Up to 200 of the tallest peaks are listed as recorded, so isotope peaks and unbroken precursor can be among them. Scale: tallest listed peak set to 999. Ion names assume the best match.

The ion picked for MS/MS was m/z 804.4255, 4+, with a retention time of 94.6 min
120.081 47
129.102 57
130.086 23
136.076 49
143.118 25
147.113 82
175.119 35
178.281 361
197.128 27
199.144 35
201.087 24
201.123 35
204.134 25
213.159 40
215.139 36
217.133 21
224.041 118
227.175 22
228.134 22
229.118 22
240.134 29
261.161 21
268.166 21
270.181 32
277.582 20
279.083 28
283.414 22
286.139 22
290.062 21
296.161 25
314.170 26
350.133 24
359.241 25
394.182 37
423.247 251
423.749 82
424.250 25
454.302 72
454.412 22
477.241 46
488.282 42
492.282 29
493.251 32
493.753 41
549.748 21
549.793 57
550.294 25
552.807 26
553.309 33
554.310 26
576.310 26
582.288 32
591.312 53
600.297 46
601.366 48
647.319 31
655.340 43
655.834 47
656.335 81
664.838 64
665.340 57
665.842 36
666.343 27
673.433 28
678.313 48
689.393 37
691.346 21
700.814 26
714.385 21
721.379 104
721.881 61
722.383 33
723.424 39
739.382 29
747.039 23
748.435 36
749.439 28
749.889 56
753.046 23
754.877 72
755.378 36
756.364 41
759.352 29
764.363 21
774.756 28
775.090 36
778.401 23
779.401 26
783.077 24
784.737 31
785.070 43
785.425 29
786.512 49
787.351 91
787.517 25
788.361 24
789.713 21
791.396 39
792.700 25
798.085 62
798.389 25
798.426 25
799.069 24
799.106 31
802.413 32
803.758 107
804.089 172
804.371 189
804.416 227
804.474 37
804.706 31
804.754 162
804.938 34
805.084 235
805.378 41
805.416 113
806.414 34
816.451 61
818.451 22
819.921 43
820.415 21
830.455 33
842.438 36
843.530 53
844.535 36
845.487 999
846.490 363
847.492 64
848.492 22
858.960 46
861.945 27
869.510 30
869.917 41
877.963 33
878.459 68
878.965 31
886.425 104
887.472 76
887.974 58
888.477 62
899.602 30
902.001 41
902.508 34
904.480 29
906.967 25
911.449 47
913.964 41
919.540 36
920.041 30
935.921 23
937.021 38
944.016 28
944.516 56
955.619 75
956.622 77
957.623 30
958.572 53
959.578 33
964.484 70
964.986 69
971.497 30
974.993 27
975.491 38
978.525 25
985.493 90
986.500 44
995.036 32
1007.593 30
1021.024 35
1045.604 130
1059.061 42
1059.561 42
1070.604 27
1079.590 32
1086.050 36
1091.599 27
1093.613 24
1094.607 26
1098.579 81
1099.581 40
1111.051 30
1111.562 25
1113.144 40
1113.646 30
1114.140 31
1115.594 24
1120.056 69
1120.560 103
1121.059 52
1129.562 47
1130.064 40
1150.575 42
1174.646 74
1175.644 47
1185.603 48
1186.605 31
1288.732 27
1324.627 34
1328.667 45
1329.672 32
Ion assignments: 120.081 = b3-H2O++, 175.119 = y1, 197.128 = internal IT-H2O, 199.144 = internal VV, 201.087 = internal EA, 201.123 = internal TV, 213.159 = internal VI, 215.139 = internal IT, 228.134 = internal IGG, 229.118 = internal DI, 240.134 = b3-NH3, 261.161 = internal FL, 286.139 = internal ADV, 314.170 = internal DVV, 359.241 = y3, 394.182 = b8++, 423.247 = y7++, 423.749 = y7++ isotope, 424.250 = y7++ 2nd isotope, 488.282 = y4, 493.251 = b10++, 549.793 = b11++, 550.294 = b11++ isotope, 591.312 = b12-H2O++, 601.366 = y5, 655.834 = b13-H2O++, 664.838 = b13++, 665.340 = b13++ isotope, 665.842 = b13++ 2nd isotope, 666.343 = b13++ 3rd isotope, 721.379 = b14++, 721.881 = b14++ isotope, 722.383 = b14++ 2nd isotope, 748.435 = y6, 749.439 = y6 isotope, 749.889 = b15++, 778.401 = b16++, 787.351 = b8, 788.361 = b8 isotope, 819.921 = b17-H2O++, 820.415 = b17-H2O++ isotope, 830.455 = y15++, 845.487 = y7, 846.490 = y7 isotope, 847.492 = y7 2nd isotope, 848.492 = y7 3rd isotope, 858.960 = y16++, 878.459 = b18++, 878.965 = b18++ isotope, 886.425 = b9, 887.472 = y17++, 887.974 = y17++ isotope, 888.477 = y17++ 2nd isotope, 906.967 = b19++, 944.016 = y18++, 944.516 = y18++ isotope, 958.572 = y8, 959.578 = y8 isotope, 964.484 = b20++, 964.986 = b20++ isotope, 985.493 = b10, 986.500 = b10 isotope, 1021.024 = b21++, 1045.604 = y9, 1059.061 = y20++, 1059.561 = y20++ isotope, 1098.579 = b11, 1099.581 = b11 isotope, 1115.594 = y21++, 1120.056 = b23-H2O++, 1120.560 = b23-H2O++ isotope, 1121.059 = b23-H2O++ 2nd isotope, 1174.646 = y10, 1175.644 = y10 isotope, 1185.603 = b24++, 1328.667 = b13, 1329.672 = b13 isotope
Candidate: AGKETNADVVITEIGGTVGDIESLPFLEAIR (very strong)
Precursor error: -1.2 ppm
Protein's organism: Bacillus subtilis
Residues the ladder does not order: A1-D8, T12-E13, T17-V18, A29-I30

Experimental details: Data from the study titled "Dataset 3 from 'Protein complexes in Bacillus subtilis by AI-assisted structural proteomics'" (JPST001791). Sample organism: Bacillus subtilis subsp. subtilis str. 168. Conditions of this sample: strain: 168; material: cells, soluble proteome; treatment: in-cell crosslinking with DSSO; extract: crosslinked peptides enriched by cation exchange and size exclusion chromatography. Proteolysis: trypsin. Measured on Orbitrap Fusion Lumos.